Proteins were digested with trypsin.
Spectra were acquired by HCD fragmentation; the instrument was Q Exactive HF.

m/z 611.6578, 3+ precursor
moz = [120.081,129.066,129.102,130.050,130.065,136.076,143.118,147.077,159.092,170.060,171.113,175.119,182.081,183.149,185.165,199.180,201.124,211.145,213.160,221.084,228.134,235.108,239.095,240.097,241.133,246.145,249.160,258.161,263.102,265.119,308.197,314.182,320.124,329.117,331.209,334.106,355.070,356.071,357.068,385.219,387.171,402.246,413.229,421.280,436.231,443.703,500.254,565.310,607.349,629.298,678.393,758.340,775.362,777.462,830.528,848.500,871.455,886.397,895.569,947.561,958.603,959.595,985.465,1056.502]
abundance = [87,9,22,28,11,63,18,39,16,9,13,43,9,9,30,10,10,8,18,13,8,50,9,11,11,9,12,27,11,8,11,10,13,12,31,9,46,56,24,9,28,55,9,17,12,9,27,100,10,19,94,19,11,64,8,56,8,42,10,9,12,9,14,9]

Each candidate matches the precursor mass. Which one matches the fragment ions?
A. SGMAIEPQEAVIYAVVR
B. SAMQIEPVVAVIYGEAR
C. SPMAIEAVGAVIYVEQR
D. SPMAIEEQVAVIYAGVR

D
Tally of matched b and y ions: 2 for A, 1 for B, 4 for C and 15 for D.

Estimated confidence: 99%
Annotated peaks:
AG internal 129.066
immonium Y 136.076
VA-28 internal 143.118
VA internal 171.113
y1 175.119
VI-28 internal 185.165
VI internal 213.160
QV internal 228.134
YA internal 235.108
y3-17 314.182
y3 331.209
y4-17 385.219
b4 387.171
y4 402.246
b5 500.254
y5 565.310
b6 629.298
y6 678.393
b7 758.340
y7 777.462
y8 848.500
b8 886.397
y9 947.561
b9 985.465
b10 1056.502